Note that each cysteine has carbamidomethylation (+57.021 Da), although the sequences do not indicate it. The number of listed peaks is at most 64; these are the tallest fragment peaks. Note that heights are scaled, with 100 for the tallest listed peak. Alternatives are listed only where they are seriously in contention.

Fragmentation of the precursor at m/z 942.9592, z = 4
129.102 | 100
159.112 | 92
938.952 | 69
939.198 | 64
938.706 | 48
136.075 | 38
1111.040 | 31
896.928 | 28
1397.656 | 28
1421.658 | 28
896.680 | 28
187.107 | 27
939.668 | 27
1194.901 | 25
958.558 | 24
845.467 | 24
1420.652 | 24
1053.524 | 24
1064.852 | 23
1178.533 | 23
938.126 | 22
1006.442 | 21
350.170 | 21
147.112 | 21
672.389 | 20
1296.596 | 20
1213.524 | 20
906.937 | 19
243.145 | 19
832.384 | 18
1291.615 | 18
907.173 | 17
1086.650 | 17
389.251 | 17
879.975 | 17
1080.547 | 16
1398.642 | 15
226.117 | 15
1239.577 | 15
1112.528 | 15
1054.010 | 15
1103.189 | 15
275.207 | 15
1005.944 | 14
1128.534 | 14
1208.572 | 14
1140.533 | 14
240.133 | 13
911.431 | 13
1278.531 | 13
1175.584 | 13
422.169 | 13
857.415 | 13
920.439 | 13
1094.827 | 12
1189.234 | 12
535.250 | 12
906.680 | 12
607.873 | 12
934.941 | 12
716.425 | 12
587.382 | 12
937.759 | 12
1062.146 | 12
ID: SVYIDARDEELEKDTMDNWDEKKLEEVVNKK
Confidence: 99%
Mods: none
Molecular formula: C162H258N42O59S
Monoisotopic mass: 3767.8200 Da
Precursor error: -3.3 ppm
Matched intensity: 65%
Bonds covered: 19 of 30
Source protein: Zinc finger CCCH domain-containing protein 15 (ZC3H15, Q8WU90)
Protein positions: 135-165
Precursor neutral mass: 3767.808 Da
Order not shown by the fragments: S1-V2, I4-D8, T15-D17, N18-D20
Peak identities:
y1-H2O 129.10
imm. Y 136.08
y1 147.11
a2 159.11
b2 187.11
NK internal 243.15
y2 275.21
b3 350.17
y3 389.25
y5 587.38
y10^2+ 607.87
y11^2+ 672.39
y6 716.43
b14^2+ 832.38
y7 845.47
y14^2+ 879.98
b8 920.44
b23^3+ 937.76
parent-NH3^4+ 938.71
parent-NH3^4+ M+1 938.95
parent-NH3^4+ M+2 939.20
y8 958.56
b17^2+ 1005.94
b17^2+ M+1 1006.44
y17^2+ 1053.52
y9 1086.65
y18^2+ 1111.04
b10 1178.53
y29^3+ 1194.90
b20^2+ 1213.52
b11 1291.62
b12 1420.65
b12 M+1 1421.66

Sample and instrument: In terms of species, the sample is from Homo sapiens. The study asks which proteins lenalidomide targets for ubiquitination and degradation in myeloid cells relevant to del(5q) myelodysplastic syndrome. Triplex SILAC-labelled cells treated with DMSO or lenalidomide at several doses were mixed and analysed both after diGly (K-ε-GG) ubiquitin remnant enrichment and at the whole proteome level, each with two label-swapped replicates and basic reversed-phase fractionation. Recorded for this sample: extract: whole proteome; method: triplex SILAC (light/medium/heavy), basic reversed-phase fractionation, Q Exactive; silac mix: light lenalidomide 1 uM, medium lenalidomide 10 uM, heavy DMSO; fraction: 21. Protease: trypsin. Fragmentation: HCD.